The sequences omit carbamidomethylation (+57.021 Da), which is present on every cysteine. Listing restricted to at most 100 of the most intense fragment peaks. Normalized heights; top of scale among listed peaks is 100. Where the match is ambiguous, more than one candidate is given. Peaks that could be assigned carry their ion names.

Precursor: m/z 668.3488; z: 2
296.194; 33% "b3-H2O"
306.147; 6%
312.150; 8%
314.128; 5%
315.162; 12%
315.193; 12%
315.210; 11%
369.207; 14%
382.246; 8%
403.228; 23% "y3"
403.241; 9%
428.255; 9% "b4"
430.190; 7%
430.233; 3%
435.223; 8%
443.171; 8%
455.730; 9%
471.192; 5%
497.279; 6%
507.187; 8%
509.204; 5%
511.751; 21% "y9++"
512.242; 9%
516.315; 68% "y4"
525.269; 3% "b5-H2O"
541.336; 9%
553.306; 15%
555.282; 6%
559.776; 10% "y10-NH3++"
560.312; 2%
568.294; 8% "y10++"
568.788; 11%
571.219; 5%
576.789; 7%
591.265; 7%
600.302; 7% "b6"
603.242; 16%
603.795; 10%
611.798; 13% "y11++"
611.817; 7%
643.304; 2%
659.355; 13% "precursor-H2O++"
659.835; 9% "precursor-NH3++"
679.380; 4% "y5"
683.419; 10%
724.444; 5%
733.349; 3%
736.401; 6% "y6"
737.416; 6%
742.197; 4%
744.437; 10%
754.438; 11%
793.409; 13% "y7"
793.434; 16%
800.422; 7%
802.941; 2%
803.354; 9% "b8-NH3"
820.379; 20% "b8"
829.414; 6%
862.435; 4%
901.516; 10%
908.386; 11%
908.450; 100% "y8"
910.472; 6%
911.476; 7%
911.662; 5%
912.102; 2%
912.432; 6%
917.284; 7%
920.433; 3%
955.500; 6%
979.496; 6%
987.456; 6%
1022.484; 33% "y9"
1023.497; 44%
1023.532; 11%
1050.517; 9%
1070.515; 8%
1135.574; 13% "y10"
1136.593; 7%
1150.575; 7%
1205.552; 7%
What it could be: {"LSINN[Deamidated]GGYILDR": "99%"}
Modifications: deamidation on N5
Bonds covered: 9 of 11
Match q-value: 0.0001
Precursor neutral mass: 1334.683 Da
Residues the ladder does not order: L10-R12

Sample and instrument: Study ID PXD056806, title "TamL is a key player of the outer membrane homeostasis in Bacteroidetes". The sample derives from Flavobacterium johnsoniae. The digest was prepared with trypsin. Instrument used: timsTOF Pro.